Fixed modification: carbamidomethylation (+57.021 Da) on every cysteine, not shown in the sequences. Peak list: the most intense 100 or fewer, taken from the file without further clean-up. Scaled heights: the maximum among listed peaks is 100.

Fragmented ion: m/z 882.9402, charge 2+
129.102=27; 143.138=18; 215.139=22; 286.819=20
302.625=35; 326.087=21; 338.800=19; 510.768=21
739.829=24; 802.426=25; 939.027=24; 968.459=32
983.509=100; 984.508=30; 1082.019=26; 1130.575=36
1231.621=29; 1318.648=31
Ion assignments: {"983.509": "y9", "984.508": "y9 13C", "1130.575": "y10", "1231.621": "y11", "1318.648": "y12"}
Assignment: EGFLSTFPFGAFAFAR
Match confidence: very likely
Competing matches: none
Molecular formula: C87H117N19O21; Monoisotopic mass: 1763.8671 Da; Explained intensity: 42%; Backbone bonds with an ion: 4 of 15; Protein match: Glucose-methanol-choline oxidoreductase N-terminal domain-containing protein (ASPBRDRAFT_42411, A0A1L9UM00); Protein positions: 338-353; Taxon: Aspergillus brasiliensis; Order not shown by the fragments: E1-L4, P8-R16

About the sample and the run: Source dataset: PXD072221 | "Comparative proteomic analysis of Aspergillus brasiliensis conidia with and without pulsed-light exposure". Sample source (organism): Aspergillus brasiliensis CBS 101740. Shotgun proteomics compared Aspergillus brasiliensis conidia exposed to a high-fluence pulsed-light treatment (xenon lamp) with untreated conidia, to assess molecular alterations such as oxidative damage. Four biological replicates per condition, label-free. Sample details: strain: CBS 101740; material: conidia; treatment: untreated control; dose: 0 J/cm2. Enzymatic digestion was performed using trypsin. Instrument | Q Exactive HF.